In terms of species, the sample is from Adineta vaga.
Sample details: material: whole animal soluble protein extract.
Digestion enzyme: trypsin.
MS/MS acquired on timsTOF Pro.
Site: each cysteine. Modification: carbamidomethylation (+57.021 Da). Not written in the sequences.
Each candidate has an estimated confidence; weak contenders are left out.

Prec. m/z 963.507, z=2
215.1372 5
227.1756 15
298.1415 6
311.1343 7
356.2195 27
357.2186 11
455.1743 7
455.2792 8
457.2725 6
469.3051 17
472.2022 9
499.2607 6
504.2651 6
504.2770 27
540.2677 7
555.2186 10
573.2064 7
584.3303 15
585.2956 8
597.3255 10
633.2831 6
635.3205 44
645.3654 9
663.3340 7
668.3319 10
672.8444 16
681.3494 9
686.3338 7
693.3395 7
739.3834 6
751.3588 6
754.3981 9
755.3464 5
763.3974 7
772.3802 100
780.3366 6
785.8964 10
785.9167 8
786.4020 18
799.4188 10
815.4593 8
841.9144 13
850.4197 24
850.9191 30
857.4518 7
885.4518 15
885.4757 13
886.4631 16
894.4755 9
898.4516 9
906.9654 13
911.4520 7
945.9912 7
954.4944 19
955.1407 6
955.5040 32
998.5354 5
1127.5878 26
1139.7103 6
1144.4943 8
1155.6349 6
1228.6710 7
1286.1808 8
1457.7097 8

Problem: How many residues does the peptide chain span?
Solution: Residues: 16.

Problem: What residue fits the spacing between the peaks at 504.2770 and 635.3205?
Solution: A residue mass of 131.0405, that of methionine (M), matches the observed gap of 131.0435.

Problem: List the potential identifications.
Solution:
1) LLEIDNTELLHMLESR (confidence 99%)

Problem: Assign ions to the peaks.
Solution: 227.1756 is b_2; 356.2195 is b_3; 469.3051 is b_4; 472.2022 is internal-EIDN; 504.2770 is y_4; 584.3303 is b_5; 635.3205 is y_5; 663.3340 is y_11-NH3²⁺; 681.3494 is b_6-NH3; 755.3464 is y_6-NH3; 772.3802 is y_6; 785.8964 is y_13²⁺; 786.4020 is y_13²⁺ M+1; 799.4188 is b_7; 841.9144 is y_14-NH3²⁺; 850.4197 is y_14²⁺; 850.9191 is y_14²⁺ M+1; 885.4518 is y_7; 886.4631 is y_7 M+1; 898.4516 is y_15-NH3²⁺; 906.9654 is y_15²⁺; 911.4520 is b_8-NH3; 954.4944 is parent-H2O²⁺; 998.5354 is y_8; 1127.5878 is y_9; 1457.7097 is y_12

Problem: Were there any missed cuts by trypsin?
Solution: Zero missed sites.